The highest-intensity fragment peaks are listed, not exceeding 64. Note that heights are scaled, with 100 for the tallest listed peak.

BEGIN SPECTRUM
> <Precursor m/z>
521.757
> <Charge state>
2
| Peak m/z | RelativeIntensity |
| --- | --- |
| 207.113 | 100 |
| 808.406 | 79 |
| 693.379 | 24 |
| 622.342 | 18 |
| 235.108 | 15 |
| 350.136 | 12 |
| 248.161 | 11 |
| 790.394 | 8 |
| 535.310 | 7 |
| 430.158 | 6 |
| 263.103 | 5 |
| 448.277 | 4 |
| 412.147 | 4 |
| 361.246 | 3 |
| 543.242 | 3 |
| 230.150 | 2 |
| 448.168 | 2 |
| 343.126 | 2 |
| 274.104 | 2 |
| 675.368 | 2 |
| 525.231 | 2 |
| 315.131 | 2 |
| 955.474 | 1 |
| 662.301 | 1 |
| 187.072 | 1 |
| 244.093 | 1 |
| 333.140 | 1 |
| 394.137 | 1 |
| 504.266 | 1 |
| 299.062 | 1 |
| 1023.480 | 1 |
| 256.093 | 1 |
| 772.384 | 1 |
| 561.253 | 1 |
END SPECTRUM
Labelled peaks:
248.161 y(2)
361.246 y(3)
448.277 y(4)
535.310 y(5)
622.342 y(6)
693.379 y(7)
808.406 y(8)
955.474 y(9)
235.108 b(2)
350.136 b(3)
230.150 y(2)-H2O
675.368 y(7)-H2O
790.394 y(8)-H2O
207.113 a(2)
187.072 internal DA
256.093 internal DAS-H2O
263.103 internal FD
274.104 internal DAS
333.140 internal ASSS
Sequence: SFDASSSITK
Assignment confidence: 0.99
Alternatives: none close
PTMs: none
Theoretical neutral mass: 1041.4979 Da
Bond coverage: 8 of 9
From protein: Nucleoporin NUP159 (NUP159, P40477)
Residues: 1420-1429
Precursor neutral mass: 1041.499 Da
Peptide ends: one end was not made by the enzyme

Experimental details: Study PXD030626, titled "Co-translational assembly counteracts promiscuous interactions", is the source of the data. Sampled organism(s): Saccharomyces cerevisiae. Sample conditions: material: affinity pull-down eluate. Protease: trypsin. The instrument used was Orbitrap Fusion Lumos. The peak lists were processed by MaxQuant, which moves fragments of known charge to their 1+ m/z.